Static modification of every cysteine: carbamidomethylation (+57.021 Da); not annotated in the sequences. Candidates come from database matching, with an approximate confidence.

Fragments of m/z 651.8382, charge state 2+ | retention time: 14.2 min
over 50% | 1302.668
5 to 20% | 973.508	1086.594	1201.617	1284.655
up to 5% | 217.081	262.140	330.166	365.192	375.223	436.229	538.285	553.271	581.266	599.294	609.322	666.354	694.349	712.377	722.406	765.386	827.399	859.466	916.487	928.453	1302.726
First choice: TDLGGHLAYLDK
How sure: secure, 99%
Other contenders: none found
Modifications: none | Formula: C58H91N15O19 | Calculated monoisotopic mass: 1301.6616 Da | Explained intensity: 93% | Bond coverage: 10 of 11 | Species: Saccharomyces cerevisiae | Measured neutral mass: 1301.662 Da
Annotated peaks: b2 217.081, y2 262.140, b3 330.166, internal LGGH 365.192, y3 375.223, y4 538.285, a6 553.271, b6 581.266, y5 609.322, a7 666.354, b7 694.349, y6 722.406, b8 765.386, y7 859.466, y8 916.487, b9 928.453, y9 973.508, y10 1086.594, y11 1201.617, p 1302.668

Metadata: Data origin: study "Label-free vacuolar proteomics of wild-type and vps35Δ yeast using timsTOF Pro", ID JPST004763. Taxonomy: Saccharomyces cerevisiae. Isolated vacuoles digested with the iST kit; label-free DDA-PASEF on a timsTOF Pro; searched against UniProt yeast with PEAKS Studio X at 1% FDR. Experimental condition: strain: BY4741; material: isolated vacuoles; genotype: vps35 deletion; time: stationary phase. The proteins were cleaved with trypsin. MS used: timsTOF Pro.